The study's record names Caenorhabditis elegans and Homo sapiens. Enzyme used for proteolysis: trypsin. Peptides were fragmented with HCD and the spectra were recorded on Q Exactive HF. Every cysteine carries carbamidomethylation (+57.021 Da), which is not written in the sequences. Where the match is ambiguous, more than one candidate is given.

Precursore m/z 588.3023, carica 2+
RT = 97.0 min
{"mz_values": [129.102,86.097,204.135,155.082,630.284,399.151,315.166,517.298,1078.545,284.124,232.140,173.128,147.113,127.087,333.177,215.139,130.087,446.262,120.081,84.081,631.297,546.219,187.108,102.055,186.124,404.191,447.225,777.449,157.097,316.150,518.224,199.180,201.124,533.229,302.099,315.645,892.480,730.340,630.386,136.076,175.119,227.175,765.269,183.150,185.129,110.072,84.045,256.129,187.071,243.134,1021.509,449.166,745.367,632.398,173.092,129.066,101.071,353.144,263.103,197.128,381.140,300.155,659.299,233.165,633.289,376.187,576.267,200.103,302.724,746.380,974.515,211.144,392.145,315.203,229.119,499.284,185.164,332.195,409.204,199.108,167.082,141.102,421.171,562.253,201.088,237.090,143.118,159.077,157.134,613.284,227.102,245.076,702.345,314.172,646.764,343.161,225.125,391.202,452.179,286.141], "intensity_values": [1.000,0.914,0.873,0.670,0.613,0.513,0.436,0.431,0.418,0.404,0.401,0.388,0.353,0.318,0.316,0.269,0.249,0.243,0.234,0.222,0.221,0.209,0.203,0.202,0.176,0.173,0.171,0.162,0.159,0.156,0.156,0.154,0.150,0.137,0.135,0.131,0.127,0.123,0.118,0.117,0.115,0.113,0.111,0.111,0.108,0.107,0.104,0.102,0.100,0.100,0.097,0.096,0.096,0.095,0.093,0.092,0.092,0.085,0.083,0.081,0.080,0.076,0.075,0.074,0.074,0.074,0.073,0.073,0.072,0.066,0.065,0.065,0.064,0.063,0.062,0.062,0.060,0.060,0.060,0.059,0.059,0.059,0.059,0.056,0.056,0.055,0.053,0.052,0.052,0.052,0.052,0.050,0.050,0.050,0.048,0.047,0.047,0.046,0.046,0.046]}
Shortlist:
* PGEDFIALEGK [fairly high]
* PGEDFLALEGK [very low]
Elemental formula: C53H82N12O18
Theoretical neutral mass: 1174.5870 Da
Mass error: +2.6 ppm
Share of listed intensity explained: 68%
Measured neutral mass: 1174.590 Da
What each peak is, taking the likeliest candidate: 84.05 is immonium E-H2O, 84.08 is immonium K-NH3, 86.10 is immonium L/I, 102.06 is immonium E, 120.08 is immonium F, 127.09 is a2, 129.10 is y1-H2O, 130.09 is y1-NH3, 147.11 is y1, 155.08 is b2, 157.13 is int(IA-CO), 159.08 is int(GE-CO), 185.13 is int(IA), 186.12 is y2-H2O, 187.07 is int(GE), 187.11 is y2-NH3, 204.14 is y2, 215.14 is int(LE-CO), 225.13 is int(LE-H2O), 243.13 is int(LE), 245.08 is int(ED), 256.13 is a3, 263.10 is int(DF), 284.12 is b3, 300.16 is int(LEG), 302.10 is int(GED), 314.17 is int(ALE), 315.17 is y3-H2O, 316.15 is y3-NH3, 332.20 is int(FIA), 333.18 is y3, 376.19 is int(DFI), 381.14 is b4-H2O, 392.15 is int(EDF), 399.15 is b4, 446.26 is y4, 447.23 is int(DFIA), 449.17 is int(GEDF), 499.28 is y5-H2O, 517.30 is y5, 518.22 is a5, 546.22 is b5, 630.39 is y6, 659.30 is b6, 702.35 is a7, 730.34 is b7, 777.45 is y7, 892.48 is y8, 1021.51 is y9, 1078.55 is y10